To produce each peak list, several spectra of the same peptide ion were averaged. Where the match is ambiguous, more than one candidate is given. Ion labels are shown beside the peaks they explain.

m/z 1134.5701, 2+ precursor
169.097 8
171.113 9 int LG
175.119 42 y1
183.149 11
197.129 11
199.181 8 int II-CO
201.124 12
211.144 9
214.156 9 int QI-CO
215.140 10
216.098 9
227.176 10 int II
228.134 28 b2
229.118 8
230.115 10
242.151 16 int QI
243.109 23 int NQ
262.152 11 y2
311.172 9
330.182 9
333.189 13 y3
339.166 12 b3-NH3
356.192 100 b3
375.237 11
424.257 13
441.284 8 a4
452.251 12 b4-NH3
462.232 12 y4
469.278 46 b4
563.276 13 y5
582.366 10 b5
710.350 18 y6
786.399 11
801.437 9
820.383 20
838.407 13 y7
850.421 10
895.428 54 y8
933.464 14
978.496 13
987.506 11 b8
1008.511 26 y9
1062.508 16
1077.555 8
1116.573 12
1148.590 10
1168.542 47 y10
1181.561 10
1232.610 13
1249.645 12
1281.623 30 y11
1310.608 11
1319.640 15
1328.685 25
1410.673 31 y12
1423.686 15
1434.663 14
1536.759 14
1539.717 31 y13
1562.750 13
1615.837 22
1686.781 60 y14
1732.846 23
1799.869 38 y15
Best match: INQIIFEELC[+57.0215]LGQFTEASR
ID confidence: 99%
Mods: carbamidomethylation on C10 | Formula: C100H158N26O32S | Calculated mass: 2267.1256 Da | Backbone bonds with an ion: 17 of 18 | Protein match: Broad specificity amino-acid racemase YgeA (ygeA, P03813) | Position in protein: 157-175 | Protein's organism: Escherichia coli | Order not shown by the fragments: I1-N2

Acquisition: The sample material stems from Escherichia coli. Frag. method: HCD.